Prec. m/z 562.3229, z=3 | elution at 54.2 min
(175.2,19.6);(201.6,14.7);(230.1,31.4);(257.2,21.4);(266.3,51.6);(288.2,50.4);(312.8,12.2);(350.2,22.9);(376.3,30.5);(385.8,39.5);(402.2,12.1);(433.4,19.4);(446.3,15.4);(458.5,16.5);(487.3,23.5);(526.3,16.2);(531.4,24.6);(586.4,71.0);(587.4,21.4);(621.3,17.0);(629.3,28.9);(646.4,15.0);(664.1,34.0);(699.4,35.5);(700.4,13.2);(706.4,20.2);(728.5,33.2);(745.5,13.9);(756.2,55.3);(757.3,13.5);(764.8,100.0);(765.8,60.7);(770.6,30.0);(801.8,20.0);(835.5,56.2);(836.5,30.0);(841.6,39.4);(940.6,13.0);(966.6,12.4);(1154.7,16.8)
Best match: [TMT6plex]-EQVLAAVVDEARR
Match probability: 0.99
Modifications: a TMT 6/10/11-plex tag on the N-terminus; Calculated mass: 1683.9471 Da; Precursor mass error: -0.1 ppm; Explained intensity: 49%; Protein's organism: Pelagomonas calceolata
Fragment assignments:
(175.2,19.6) <y1>;(201.6,14.7) <y3++>;(230.1,31.4) <unassigned>;(257.2,21.4) <unassigned>;(266.3,51.6) <y4++>;(288.2,50.4) <unassigned>;(312.8,12.2) <unassigned>;(350.2,22.9) <b4++>;(376.3,30.5) <unassigned>;(385.8,39.5) <unassigned>;(402.2,12.1) <y3>;(433.4,19.4) <unassigned>;(446.3,15.4) <unassigned>;(458.5,16.5) <y8++>;(487.3,23.5) <b2>;(526.3,16.2) <unassigned>;(531.4,24.6) <y4>;(586.4,71.0) <b3>;(587.4,21.4) <b3 isotope>;(621.3,17.0) <unassigned>;(629.3,28.9) <y5-NH3>;(646.4,15.0) <y5>;(664.1,34.0) <y12++>;(699.4,35.5) <b4>;(700.4,13.2) <b4 isotope>;(706.4,20.2) <unassigned>;(728.5,33.2) <unassigned>;(745.5,13.9) <y6>;(756.2,55.3) <b12++>;(757.3,13.5) <unassigned>;(764.8,100.0) <unassigned>;(765.8,60.7) <unassigned>;(770.6,30.0) <b5>;(801.8,20.0) <unassigned>;(835.5,56.2) <unassigned>;(836.5,30.0) <unassigned>;(841.6,39.4) <b6>;(940.6,13.0) <b7>;(966.6,12.4) <unassigned>;(1154.7,16.8) <b9>

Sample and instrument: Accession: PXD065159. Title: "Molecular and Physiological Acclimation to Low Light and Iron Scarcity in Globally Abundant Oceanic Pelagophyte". The analysed material came from Pelagomonas calceolata. Sample details: strain: CCMP1756; material: cells; medium: Aquil synthetic seawater; mixed conditions: iron replete, deplete and resupply at high and low light, day and night, plus pooled reference; fraction: 9. The enzyme used for digestion was trypsin. Measured on LTQ Orbitrap Velos (CID). Fragment tolerance: 0.5 m/z.